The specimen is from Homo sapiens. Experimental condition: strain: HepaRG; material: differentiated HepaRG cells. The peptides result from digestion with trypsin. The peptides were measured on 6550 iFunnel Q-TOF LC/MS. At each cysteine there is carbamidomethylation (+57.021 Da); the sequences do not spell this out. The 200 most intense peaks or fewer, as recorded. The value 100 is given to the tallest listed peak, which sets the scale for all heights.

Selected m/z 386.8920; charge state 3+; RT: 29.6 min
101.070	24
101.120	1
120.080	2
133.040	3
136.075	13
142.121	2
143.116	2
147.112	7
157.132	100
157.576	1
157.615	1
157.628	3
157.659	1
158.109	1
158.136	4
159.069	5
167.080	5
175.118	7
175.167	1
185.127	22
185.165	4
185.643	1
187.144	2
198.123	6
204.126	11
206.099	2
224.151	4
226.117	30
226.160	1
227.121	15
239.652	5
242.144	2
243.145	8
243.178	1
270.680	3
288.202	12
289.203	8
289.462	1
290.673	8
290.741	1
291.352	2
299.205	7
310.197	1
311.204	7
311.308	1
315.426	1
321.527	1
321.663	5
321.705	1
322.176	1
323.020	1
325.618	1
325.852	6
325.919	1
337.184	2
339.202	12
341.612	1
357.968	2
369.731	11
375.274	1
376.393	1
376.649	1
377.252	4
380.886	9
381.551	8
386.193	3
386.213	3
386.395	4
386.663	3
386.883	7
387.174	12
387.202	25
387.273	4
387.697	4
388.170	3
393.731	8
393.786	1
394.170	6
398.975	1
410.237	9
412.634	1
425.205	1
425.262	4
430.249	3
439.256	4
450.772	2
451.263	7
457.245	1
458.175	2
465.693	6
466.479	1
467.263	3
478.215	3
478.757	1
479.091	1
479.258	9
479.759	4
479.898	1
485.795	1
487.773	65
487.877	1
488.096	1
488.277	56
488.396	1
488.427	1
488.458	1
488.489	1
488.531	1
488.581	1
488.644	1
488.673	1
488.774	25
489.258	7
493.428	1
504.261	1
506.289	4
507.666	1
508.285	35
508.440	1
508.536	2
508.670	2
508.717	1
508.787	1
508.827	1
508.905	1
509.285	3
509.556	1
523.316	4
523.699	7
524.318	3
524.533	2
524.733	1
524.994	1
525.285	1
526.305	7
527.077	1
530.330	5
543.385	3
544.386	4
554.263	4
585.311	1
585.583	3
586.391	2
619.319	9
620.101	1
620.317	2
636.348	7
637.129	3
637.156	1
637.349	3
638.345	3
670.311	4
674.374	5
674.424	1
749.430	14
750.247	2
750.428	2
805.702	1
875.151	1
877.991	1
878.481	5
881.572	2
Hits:
- AIPQLQGYLR (very high, 99%)
Monoisotopic mass: 1157.6557 Da; Mass error: -1.3 ppm; Backbone bonds with an ion: 7 of 9; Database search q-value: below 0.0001; Organism: Homo sapiens; Observed mass: 1157.654 Da
Fragment assignments: Q immonium = 101.07 | Y immonium = 136.08 | a(2) = 157.13 | y(1) = 175.12 | b(2) = 185.13 | internal-PQ-CO = 198.12 | internal-PQ = 226.12 | y(2) = 288.20 | internal-IPQ = 339.20 | p-H2O³⁺ = 380.89 | b(4) = 410.24 | y(3) = 451.26 | internal-PQLQ = 467.26 | y(8)-NH3²⁺ = 479.26 | y(8)-NH3²⁺ iso1 = 479.76 | y(8)²⁺ = 487.77 | y(8)²⁺ iso1 = 488.28 | b(5)-NH3 = 506.29 | y(4) = 508.29 | b(5) = 523.32 | y(5)-NH3 = 619.32 | y(5)-NH3 iso1 = 620.32 | y(5) = 636.35 | y(5) iso1 = 637.35 | y(6) = 749.43 | y(6) iso1 = 750.43